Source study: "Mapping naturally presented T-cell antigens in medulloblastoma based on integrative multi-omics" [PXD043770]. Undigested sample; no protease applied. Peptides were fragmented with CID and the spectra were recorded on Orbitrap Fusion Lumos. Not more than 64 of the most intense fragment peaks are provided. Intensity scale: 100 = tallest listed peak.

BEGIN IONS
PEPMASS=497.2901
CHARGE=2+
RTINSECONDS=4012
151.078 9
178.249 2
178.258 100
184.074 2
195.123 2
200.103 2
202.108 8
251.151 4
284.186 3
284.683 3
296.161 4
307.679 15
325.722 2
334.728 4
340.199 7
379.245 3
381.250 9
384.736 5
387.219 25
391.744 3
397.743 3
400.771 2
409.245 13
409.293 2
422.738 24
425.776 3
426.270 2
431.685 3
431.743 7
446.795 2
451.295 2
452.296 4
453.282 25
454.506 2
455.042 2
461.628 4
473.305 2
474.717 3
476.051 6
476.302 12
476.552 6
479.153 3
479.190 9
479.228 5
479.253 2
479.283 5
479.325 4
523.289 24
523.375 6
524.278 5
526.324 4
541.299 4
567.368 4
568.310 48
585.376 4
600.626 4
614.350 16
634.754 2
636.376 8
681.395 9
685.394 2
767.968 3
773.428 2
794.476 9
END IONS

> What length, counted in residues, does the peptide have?
It contains 9 residues.

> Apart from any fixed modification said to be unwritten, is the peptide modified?
The answer is no.

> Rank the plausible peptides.
QALLDLHAL
Confidence in the match: very strong

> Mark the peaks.
568.310 [y5]; 387.219 [b7-H2O²⁺]; 453.282 [y4]; 523.289 [b5-H2O]; 422.738 [b8-H2O²⁺]; 409.245 [b4-NH3]; 794.476 [y7]; 681.395 [y6]; 636.376 [b6-H2O]; 340.199 [y3]; 431.743 [b8²⁺]; 524.278 [b5-NH3]; 541.299 [b5]; 296.161 [b3-NH3]; 251.151 [internal LH]; 397.743 [y7²⁺]; 773.428 [b7-H2O]; 200.103 [b2]; 426.270 [b4]